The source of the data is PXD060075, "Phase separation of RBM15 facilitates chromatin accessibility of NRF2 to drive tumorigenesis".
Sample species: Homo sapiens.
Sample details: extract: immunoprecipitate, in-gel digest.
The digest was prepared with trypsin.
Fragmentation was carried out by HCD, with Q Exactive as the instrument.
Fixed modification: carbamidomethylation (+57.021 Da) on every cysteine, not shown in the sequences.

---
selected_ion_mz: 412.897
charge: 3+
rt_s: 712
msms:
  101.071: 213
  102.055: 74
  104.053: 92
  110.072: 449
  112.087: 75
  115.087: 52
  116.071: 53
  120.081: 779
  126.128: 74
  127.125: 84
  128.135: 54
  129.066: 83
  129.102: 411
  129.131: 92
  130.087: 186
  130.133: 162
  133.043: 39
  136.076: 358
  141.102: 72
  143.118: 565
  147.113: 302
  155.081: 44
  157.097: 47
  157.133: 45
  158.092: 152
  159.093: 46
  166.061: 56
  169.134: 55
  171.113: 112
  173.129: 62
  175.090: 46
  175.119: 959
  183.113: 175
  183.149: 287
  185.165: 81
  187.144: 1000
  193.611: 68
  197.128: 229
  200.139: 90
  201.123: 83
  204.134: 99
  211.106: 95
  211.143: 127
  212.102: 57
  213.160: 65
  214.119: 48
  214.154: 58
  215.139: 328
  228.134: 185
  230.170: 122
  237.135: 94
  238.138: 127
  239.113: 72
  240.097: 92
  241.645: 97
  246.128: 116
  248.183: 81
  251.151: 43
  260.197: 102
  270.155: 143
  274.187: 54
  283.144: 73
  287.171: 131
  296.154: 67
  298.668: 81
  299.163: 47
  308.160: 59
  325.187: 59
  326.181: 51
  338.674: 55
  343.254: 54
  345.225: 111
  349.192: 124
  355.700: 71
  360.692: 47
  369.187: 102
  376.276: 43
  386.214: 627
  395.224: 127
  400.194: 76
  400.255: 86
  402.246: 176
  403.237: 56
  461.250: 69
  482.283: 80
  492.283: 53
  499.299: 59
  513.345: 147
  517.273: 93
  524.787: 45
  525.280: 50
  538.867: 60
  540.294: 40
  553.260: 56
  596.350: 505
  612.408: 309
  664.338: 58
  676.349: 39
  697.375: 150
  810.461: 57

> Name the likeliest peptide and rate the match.
GLQQITGHGGLR, probability 0.99

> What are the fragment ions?
101.07 (imm(Q)) | 110.07 (imm(H)) | 112.09 (imm(R-NH3)) | 143.12 (a2) | 158.09 (y1-NH3) | 171.11 (b2) | 175.12 (y1) | 228.13 (internal GGL) | 270.16 (y5++) | 298.67 (y6++) | 345.23 (y3) | 349.19 (y7++) | 402.25 (y4) | 461.25 (y9-NH3++) | 524.79 (y10-H2O++) | 525.28 (y10-NH3++) | 697.38 (y7) | 810.46 (y8)